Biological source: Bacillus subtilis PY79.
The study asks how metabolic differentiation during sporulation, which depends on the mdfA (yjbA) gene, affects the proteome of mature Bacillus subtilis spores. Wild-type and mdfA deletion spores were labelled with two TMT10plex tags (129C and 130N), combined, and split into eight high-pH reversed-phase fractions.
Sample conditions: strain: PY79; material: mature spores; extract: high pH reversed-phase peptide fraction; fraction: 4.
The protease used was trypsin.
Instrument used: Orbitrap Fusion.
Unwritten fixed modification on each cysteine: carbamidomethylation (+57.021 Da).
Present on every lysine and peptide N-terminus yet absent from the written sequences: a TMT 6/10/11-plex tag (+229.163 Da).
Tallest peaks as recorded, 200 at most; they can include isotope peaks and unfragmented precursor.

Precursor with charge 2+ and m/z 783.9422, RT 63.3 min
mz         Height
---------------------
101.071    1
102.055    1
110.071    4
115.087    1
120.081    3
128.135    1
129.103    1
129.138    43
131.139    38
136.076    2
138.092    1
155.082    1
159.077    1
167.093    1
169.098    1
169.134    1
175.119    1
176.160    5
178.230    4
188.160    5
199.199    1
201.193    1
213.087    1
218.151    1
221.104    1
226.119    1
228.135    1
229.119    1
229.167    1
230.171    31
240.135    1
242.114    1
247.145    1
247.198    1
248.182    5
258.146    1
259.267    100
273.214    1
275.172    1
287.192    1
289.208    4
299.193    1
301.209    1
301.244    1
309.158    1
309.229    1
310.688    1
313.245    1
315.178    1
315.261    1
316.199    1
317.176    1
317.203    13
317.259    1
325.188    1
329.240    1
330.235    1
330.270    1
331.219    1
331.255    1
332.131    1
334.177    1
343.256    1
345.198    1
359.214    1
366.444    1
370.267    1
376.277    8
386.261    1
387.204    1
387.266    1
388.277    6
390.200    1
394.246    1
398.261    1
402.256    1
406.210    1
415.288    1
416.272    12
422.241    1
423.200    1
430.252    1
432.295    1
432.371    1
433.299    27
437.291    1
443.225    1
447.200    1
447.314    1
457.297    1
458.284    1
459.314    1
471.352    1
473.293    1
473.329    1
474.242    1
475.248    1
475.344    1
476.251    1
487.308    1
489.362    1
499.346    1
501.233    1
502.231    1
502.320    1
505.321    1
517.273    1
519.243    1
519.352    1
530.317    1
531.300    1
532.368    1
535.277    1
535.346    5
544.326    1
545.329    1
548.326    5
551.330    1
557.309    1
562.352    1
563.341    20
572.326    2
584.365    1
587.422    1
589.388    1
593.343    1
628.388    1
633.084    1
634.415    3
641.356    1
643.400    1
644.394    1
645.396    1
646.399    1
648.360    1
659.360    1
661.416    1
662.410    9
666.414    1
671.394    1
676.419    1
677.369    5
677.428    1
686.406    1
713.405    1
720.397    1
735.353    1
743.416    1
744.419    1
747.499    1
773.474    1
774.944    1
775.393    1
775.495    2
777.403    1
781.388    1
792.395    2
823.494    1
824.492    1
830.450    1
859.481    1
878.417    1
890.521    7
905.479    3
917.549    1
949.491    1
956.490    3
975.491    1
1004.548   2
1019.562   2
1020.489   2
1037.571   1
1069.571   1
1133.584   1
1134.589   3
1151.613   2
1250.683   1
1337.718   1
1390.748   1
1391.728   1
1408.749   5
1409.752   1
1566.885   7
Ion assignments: 376.277 = y1; 433.299 = y2; 548.326 = y3; 677.369 = y4; 792.395 = y5; 905.479 = y6; 1004.548 = y7; 1151.613 = y8; 1250.683 = y9; 317.203 = b1; 416.272 = b2; 563.341 = b3; 662.410 = b4; 775.495 = b5; 890.521 = b6; 1019.562 = b7; 1134.589 = b8; 415.288 = y2-H2O; 530.317 = y3-H2O; 531.300 = y3-NH3; 659.360 = y4-H2O; 398.261 = b2-H2O; 644.394 = b4-H2O; 289.208 = a1; 388.277 = a2; 535.346 = a3; 634.415 = a4; 747.499 = a5; 774.944 = parent-H2O²⁺; 1566.885 = parent; 229.119 = internal-LD; 247.145 = internal-VF; 102.055 = Imm-E; 120.081 = Imm-F; 230.171 = cleaved tag; 128.135 = reporter ion; 129.138 = reporter ion; 131.139 = reporter ion
Ranking:
* SVFVLDEN[Deamidated]GK, probability 0.99
Chemical formula: C65[13C]8H117N13[15N]2O22
Explained intensity: 57%
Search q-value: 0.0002
Protein match: Thiol peroxidase (tpx, P80864)
Location: 130-139
Species: Bacillus subtilis